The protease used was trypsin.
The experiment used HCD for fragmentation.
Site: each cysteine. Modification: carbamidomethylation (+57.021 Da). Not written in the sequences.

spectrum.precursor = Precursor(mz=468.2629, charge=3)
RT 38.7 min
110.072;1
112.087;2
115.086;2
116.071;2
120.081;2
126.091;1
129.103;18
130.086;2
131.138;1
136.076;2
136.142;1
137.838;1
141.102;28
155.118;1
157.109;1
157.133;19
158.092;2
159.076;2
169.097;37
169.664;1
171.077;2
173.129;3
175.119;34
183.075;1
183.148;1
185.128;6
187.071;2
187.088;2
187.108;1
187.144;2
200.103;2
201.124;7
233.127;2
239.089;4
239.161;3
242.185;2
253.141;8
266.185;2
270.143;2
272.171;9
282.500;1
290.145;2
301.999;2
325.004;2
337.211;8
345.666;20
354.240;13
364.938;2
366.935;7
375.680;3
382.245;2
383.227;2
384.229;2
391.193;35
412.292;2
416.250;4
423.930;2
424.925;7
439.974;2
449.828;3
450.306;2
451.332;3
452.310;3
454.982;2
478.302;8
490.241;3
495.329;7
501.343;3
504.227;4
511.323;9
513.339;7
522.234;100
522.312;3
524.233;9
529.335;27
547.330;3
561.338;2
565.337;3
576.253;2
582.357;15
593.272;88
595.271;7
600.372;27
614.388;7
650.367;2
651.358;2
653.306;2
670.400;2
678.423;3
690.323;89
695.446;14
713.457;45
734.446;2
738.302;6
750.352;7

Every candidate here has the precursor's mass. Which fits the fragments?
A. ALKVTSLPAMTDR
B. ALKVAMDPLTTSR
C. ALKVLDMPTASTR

Answer: A
Matched b and y ions stand at 12 for A, 3 for B and 3 for C.

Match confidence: confident
Fragment assignments: y(4) 522.234; y(6) 690.323; y(5) 593.272; b(7) 713.457; int. PA 169.097; y(3) 391.193; y(1) 175.119; int. PA-CO 141.102; b(6) 600.372; y(6)²⁺ 345.666; a(2) 157.133; b(6)-H2O 582.357; b(7)-H2O 695.446; int. VT 201.124; b(5)-H2O 495.329; b(5) 513.339; b(2) 185.128; int. KVTS 416.250; y(4)-H2O 504.227; int. VT-CO 173.129; y(2) 290.145; b(4) 412.292; int. LK 242.185; y(1)-NH3 158.092; Imm-R-NH3 112.087; y(1)-H2O 157.109